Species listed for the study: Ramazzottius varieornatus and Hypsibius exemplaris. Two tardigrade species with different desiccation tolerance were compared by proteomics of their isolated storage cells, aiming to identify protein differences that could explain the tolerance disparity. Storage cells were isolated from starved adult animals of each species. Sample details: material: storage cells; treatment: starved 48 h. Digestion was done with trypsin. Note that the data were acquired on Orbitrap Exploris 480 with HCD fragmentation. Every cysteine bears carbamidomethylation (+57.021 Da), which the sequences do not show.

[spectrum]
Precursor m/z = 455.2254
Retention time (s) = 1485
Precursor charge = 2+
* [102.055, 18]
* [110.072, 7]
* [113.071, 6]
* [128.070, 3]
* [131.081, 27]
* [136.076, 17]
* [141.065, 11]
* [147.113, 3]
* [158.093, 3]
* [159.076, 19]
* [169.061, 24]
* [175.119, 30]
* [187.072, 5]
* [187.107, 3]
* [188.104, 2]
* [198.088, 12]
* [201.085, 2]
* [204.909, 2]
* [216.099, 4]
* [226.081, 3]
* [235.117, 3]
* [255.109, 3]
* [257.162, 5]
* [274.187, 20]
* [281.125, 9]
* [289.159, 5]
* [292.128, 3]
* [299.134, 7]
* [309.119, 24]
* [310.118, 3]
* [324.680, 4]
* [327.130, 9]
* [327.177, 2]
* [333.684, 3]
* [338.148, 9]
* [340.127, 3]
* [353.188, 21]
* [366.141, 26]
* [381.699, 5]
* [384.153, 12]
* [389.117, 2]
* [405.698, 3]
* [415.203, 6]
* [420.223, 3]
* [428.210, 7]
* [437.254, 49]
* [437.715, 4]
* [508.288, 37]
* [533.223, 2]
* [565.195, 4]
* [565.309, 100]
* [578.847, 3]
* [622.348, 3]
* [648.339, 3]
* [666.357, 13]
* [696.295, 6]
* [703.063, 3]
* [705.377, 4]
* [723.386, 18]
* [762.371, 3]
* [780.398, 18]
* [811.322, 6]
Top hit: EGGTGAYVR (almost certain, 99%)
PTMs: none | Molecular formula: C38H60N12O14 | Theoretical neutral mass: 908.4352 Da | Backbone bonds with an ion: 8 of 8 | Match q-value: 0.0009 | From protein: GST N-terminal domain-containing protein (RvY_07194, A0A1D1V3V9) | Species: Ramazzottius varieornatus | Measured neutral mass: 908.436 Da
Explained peaks: 175.119 y(1) | 274.187 y(2) | 437.254 y(3) | 508.288 y(4) | 565.309 y(5) | 666.357 y(6) | 333.684 y(6)++ | 723.386 y(7) | 780.398 y(8) | 187.072 b(2) | 158.093 y(1)-NH3 | 257.162 y(2)-NH3 | 420.223 y(3)-NH3 | 324.680 y(6)-H2O++ | 353.188 y(7)-H2O++ | 381.699 y(8)-H2O++ | 169.061 b(2)-H2O | 226.081 b(3)-H2O | 327.130 b(4)-H2O | 384.153 b(5)-H2O | 102.055 a(1) | 159.076 a(2) | 216.099 a(3) | 292.128 internal-GAY | 136.076 Imm-Y